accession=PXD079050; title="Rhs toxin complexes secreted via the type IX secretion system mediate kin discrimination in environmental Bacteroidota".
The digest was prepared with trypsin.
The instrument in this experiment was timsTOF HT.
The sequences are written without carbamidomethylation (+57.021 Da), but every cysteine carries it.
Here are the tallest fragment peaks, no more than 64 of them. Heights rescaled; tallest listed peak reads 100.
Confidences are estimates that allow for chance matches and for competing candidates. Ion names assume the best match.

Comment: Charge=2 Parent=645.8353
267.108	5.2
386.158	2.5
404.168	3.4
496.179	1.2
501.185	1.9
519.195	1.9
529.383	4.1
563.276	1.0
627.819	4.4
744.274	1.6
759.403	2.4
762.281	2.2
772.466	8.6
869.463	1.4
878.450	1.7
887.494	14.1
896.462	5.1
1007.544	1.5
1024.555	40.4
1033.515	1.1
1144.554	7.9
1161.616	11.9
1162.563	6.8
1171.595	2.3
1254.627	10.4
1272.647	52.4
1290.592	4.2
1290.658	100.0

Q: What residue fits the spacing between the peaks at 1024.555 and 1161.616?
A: Between the peaks lies a gap of 137.061, matching histidine (H), for which the residue mass is 137.059.

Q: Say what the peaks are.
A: 529.383 [y4], 772.466 [y6 +QD], 887.494 [y7 +D], 1024.555 [y8 +H], 1161.616 [y9 +H], 267.108 [b2 +EH], 404.168 [b3 +H], 519.195 [b4 +D], 762.281 [b6 +QD], 1144.554 [b9 +IIR], 386.158 [b3-H2O], 501.185 [b4-H2O], 744.274 [b6-H2O], 1290.658 [prec], 496.179 [internal HDQD]

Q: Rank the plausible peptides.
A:
1) EHHDQDIIRK - 0.99